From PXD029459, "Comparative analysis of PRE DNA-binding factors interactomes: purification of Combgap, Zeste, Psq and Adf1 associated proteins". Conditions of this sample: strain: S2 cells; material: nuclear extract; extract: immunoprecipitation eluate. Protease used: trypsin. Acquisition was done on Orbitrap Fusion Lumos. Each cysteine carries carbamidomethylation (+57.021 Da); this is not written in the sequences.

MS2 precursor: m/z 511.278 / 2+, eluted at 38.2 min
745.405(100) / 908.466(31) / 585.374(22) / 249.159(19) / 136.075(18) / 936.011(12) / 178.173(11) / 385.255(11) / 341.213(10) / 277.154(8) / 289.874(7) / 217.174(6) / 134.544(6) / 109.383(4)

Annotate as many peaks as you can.
y3 at 385.255 | y5 at 585.374 | y6 at 745.405 | y7 at 908.466 | b2 at 277.154 | a2 at 249.159 | imm Y at 136.075

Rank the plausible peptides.
IYCSLPLR
Probability correct: 99%

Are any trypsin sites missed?
No missed cleavages.

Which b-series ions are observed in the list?
b2.

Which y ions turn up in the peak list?
y3, y5, y6 and y7.

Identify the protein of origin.
Phosphatidylserine decarboxylase proenzyme, mitochondrial (CG5991-RB, C6TPB6), residues 139 to 146; the same sequence is also encoded elsewhere (other genes: 1).